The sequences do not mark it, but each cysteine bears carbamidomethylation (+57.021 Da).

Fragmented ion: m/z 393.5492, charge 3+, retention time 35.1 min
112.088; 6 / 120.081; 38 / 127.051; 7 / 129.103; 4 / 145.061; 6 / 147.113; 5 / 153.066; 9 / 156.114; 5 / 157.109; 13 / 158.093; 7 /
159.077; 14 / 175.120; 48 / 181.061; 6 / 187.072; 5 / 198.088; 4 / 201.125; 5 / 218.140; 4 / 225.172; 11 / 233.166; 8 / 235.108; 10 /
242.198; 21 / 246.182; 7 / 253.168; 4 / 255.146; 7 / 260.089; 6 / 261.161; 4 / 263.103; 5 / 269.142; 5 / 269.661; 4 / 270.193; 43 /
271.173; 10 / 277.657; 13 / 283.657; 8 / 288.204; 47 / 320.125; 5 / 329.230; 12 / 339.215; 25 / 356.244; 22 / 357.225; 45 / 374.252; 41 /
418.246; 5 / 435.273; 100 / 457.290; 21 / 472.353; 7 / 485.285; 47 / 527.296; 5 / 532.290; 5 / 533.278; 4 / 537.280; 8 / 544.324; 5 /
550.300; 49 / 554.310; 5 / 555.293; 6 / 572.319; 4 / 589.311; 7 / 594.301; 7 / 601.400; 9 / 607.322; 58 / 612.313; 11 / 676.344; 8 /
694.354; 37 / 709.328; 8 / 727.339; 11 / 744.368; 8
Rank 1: RISQSGDFLR - 99%
Formula: C50H83N17O16
Precursor error: +4.6 ppm
Bond coverage: 8 of 9
Precursor neutral mass: 1177.626 Da
Peak identities: 112.088 is imm. R-NH3, 120.081 is imm. F, 127.051 is internal SG-H2O, 145.061 is internal SG, 157.109 is y1-H2O+, 158.093 is y1-NH3+, 175.120 is y1+, 201.125 is internal IS, 218.140 is y3++, 233.166 is internal FL-CO, 235.108 is internal DF-CO, 242.198 is a2+, 253.168 is b2-NH3+, 260.089 is internal SGD, 261.161 is internal FL, 263.103 is internal DF, 270.193 is b2+, 277.657 is b5-H2O++, 288.204 is y2+, 320.125 is internal GDF, 329.230 is a3+, 339.215 is b3-H2O+, 357.225 is b3+, 418.246 is y3-NH3+, 435.273 is y3+, 457.290 is a4+, 485.285 is b4+, 532.290 is y4-H2O+, 533.278 is y4-NH3+, 544.324 is a5+, 550.300 is y4+, 554.310 is b5-H2O+, 555.293 is b5-NH3+, 572.319 is b5+, 589.311 is y5-H2O+, 607.322 is y5+, 612.313 is b6-NH3+, 676.344 is y6-H2O+, 694.354 is y6+, 727.339 is b7-NH3+, 744.368 is b7+

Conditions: The sample was prepared from Homo sapiens. Note that fragmentation was by HCD.